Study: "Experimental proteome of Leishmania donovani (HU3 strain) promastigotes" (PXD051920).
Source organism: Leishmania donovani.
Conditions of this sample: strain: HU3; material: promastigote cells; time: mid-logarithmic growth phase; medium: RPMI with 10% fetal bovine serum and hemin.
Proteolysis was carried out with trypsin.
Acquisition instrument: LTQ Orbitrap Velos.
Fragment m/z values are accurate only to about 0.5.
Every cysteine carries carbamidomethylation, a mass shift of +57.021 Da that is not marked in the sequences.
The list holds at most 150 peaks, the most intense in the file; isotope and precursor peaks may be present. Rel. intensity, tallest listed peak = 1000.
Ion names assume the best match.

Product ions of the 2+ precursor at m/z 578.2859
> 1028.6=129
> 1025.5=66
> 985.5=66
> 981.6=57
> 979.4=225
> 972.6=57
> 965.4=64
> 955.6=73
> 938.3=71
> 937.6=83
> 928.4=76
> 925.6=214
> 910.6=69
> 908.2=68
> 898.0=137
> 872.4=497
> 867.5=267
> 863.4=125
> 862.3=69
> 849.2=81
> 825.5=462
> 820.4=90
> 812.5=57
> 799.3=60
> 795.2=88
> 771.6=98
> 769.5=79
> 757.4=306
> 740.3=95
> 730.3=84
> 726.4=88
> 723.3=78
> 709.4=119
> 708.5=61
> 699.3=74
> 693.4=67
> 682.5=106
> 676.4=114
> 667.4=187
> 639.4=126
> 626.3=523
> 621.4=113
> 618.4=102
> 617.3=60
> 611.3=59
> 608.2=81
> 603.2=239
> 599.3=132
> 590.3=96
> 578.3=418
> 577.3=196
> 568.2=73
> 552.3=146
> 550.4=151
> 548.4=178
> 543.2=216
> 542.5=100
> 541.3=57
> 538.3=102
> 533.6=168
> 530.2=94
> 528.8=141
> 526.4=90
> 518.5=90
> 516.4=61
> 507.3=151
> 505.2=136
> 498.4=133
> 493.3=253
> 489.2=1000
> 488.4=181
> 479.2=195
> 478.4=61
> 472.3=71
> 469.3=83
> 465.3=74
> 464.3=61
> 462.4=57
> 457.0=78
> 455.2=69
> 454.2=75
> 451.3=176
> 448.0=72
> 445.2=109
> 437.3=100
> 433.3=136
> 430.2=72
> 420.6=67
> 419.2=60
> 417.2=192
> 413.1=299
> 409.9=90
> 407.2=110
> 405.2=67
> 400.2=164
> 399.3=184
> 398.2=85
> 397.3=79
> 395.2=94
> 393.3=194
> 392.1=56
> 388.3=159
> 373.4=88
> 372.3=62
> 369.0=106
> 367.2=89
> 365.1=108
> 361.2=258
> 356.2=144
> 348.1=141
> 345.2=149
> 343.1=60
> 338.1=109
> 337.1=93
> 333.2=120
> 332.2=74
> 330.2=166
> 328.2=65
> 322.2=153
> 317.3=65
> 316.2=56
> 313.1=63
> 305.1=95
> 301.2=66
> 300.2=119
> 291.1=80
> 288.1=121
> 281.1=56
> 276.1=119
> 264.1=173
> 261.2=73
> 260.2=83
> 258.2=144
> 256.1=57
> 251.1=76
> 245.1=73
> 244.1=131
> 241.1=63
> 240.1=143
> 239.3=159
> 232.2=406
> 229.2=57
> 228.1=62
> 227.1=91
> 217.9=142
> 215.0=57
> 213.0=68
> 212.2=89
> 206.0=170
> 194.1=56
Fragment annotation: y(2) = 232.2 | y(3) = 361.2 | y(4) = 489.2 | y(5) = 626.3 | y(6) = 757.4 | y(7) = 872.4 | y(8) = 985.5 | b(4) = 399.3 | b(5) = 530.2 | b(6) = 667.4 | b(9) = 981.6 | y(4)-NH3 = 472.3 | y(6)-NH3 = 740.3
Ranked matches:
#1 VAIDMHQEGR [firm]
Modified residues: none
Theoretical neutral mass: 1154.5502 Da
Precursor mass error: +6.1 ppm
Matched intensity: 20%
Residues the ladder does not order: V1-A2